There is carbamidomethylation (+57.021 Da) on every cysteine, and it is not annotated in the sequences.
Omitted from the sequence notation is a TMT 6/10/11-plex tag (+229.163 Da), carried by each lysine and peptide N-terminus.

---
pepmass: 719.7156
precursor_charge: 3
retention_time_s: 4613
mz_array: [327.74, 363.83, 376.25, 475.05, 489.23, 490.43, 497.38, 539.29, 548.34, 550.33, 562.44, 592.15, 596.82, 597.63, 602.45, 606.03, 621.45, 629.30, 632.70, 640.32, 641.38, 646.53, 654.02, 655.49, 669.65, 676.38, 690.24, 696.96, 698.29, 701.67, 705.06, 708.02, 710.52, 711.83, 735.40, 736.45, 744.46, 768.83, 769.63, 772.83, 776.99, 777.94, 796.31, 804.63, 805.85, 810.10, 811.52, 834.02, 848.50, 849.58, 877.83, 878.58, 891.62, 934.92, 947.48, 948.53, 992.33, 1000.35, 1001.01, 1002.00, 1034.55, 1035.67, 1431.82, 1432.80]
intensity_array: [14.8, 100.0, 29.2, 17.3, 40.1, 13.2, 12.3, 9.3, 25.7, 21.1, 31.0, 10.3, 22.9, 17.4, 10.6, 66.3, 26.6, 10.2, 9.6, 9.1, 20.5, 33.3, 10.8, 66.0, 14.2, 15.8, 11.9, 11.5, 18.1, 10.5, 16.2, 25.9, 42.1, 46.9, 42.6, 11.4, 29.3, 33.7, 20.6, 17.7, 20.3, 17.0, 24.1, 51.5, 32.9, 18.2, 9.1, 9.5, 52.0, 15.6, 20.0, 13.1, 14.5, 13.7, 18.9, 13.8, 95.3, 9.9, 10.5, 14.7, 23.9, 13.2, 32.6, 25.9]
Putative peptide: RQPDSYFSVLNAFIDR
Estimated confidence: 99%
Other contenders: n/a
Modifications: only the fixed ones
Error: +1.5 ppm
Explained intensity: 57%
Bonds covered: 9 of 15
Source protein: Cysteine protease ATG4B (ATG4B, Q9Y4P1)
Position in protein: 103-118
Order not shown by the fragments: R1-D4, S5-Y6, F13-D15
Identified fragments: b4²⁺ (363.83); b6²⁺ (489.23); b2-NH3 (497.38); y4 (550.33); b7²⁺ (562.44); b8-H2O²⁺ (596.82); b8²⁺ (606.03); y5 (621.45); b9-H2O²⁺ (646.53); b9²⁺ (655.49); b10²⁺ (711.83); y6 (735.40); y6 M+1 (736.45); b11²⁺ (768.83); b12²⁺ (804.63); y7 (848.50); y7 M+1 (849.58); y8 (947.48); y8 M+1 (948.53); b15²⁺ (992.33); y9 (1034.55); y9 M+1 (1035.67); y12 (1431.82); y12 M+1 (1432.80)

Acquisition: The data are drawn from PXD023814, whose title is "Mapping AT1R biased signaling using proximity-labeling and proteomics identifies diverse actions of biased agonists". The sample was sourced from Homo sapiens. The sample was digested using trypsin. Fragmentation was carried out by CID. Fragment m/z values are accurate only to about 0.5.